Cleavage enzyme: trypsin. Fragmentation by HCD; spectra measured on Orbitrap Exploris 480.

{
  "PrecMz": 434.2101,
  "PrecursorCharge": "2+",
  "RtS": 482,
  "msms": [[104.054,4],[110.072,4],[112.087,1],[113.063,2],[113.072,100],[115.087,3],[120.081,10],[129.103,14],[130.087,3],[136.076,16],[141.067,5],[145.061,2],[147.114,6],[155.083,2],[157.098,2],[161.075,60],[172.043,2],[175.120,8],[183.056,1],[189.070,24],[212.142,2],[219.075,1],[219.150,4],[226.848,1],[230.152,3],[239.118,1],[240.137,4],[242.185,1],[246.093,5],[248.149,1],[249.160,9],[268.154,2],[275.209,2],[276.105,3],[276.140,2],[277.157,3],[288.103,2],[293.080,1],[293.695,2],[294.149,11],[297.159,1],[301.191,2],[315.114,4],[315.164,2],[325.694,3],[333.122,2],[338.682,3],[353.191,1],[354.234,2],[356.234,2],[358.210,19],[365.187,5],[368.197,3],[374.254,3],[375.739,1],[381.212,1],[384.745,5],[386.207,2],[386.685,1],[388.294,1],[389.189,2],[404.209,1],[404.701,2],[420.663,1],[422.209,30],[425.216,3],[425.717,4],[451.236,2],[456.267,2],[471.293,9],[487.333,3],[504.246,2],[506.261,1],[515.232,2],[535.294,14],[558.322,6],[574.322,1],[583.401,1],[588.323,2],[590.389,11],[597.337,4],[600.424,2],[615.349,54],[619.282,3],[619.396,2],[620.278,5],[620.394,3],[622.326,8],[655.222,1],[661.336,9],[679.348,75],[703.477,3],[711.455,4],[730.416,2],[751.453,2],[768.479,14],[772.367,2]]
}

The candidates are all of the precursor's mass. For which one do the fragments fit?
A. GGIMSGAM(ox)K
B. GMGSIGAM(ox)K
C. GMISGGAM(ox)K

The answer is B, GMGSIGAM(ox)K. The counts of b and y ions that match are 4 for A, 11 for B and 7 for C.

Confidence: near certain
Fragment assignments:
immonium M: 104.054
y1-H2O: 129.103
y1-NH3: 130.087
y1: 147.114
a2: 161.075
b2: 189.070
y2-CH4SO: 230.152
b3: 246.093
y5++: 268.154
internal MGS: 276.105
y2-H2O: 276.140
y2: 294.149
y3-CH4SO: 301.191
b4-H2O: 315.114
b4: 333.122
y4-CH4SO: 358.210
y3: 365.187
internal MGSI: 389.189
y4: 422.209
y5-CH4SO: 471.293
y5: 535.294
y7-CH4SO: 615.349
y6: 622.326
y7-H2O: 661.336
y7: 679.348